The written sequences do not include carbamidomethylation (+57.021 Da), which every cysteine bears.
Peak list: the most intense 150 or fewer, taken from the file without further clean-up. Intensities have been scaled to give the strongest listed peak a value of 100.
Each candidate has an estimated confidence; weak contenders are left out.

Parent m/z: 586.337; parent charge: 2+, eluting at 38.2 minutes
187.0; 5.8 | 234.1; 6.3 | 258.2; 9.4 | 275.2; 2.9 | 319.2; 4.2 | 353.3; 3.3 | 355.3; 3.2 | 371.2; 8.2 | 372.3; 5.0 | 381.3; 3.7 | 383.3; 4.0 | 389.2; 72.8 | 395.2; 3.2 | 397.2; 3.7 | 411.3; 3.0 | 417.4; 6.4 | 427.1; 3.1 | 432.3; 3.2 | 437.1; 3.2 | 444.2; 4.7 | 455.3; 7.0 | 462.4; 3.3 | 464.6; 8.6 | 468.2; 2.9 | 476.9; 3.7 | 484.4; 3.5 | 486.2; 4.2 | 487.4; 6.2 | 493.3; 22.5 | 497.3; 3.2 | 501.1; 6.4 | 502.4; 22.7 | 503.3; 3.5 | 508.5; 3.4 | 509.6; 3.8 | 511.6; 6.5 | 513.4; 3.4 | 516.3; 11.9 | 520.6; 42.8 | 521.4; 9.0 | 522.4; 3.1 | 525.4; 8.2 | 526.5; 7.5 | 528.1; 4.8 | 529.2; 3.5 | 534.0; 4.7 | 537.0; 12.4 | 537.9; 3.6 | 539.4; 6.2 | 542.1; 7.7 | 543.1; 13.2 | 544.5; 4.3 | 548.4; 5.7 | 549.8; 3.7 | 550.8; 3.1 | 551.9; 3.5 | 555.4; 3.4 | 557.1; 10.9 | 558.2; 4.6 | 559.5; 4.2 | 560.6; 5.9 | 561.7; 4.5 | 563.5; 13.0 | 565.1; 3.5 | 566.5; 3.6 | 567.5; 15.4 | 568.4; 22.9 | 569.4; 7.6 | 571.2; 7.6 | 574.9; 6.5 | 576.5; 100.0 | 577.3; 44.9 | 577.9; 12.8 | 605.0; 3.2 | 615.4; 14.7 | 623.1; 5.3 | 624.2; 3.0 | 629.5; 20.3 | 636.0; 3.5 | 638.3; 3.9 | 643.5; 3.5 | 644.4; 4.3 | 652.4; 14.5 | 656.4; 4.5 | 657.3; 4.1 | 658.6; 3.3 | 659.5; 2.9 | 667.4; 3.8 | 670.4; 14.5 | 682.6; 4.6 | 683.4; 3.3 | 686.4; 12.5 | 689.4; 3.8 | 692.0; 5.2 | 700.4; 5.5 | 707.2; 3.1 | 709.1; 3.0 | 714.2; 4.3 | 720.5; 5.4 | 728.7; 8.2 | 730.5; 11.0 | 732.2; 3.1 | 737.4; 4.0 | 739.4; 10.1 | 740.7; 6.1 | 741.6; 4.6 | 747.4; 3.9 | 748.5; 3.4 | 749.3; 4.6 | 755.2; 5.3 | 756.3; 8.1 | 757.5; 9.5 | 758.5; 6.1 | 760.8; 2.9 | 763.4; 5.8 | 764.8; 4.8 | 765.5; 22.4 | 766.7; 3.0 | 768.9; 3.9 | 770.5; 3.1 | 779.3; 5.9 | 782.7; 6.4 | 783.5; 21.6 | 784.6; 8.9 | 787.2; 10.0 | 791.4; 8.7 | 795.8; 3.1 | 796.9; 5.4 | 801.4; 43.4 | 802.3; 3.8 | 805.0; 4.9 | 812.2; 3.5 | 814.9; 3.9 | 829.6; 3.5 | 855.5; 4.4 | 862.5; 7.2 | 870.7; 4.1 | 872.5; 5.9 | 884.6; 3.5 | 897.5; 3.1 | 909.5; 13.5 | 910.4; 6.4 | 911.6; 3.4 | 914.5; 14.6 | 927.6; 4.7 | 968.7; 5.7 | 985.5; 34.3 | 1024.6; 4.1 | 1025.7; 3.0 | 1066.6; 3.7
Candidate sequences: {"SVAIDAILNQK": "99%"}
Modifications: none
Calculated mass: 1170.6608 Da
Intensity explained: 34%
Bonds covered: 9 of 10
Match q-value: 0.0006
Protein: ATP synthase subunit alpha (atpA, P37808)
Residues: 177-187
Species: Bacillus subtilis
Termini: one end was not made by the enzyme
Stretches of unproven order: Q10-K11
Ions assigned: 187.0 (b2); 258.2 (b3); 275.2 (y2); 353.3 (b4-H2O); 371.2 (b4); 389.2 (y3); 468.2 (b5-H2O); 486.2 (b5); 493.3 (y9++); 502.4 (y4); 503.3 (y4 M+1); 543.1 (y10++); 577.3 (precursor-H2O++); 615.4 (y5); 652.4 (b7-H2O); 670.4 (b7); 686.4 (y6); 765.5 (b8-H2O); 766.7 (b8-H2O M+1); 783.5 (b8); 784.6 (b8 M+1); 801.4 (y7); 802.3 (y7 M+1); 914.5 (y8); 985.5 (y9); 1066.6 (y10-H2O)

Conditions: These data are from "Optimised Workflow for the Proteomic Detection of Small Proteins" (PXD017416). The sample material stems from Bacillus subtilis subsp. subtilis str. 168. Recorded for this sample: strain: 168 trp+; material: cells (intracellular proteins); extract: Lys-C digest; method: LTQ Orbitrap Elite, CID. Fragmentation method: CID. MS2 resolution: low (0.5 m/z tolerance).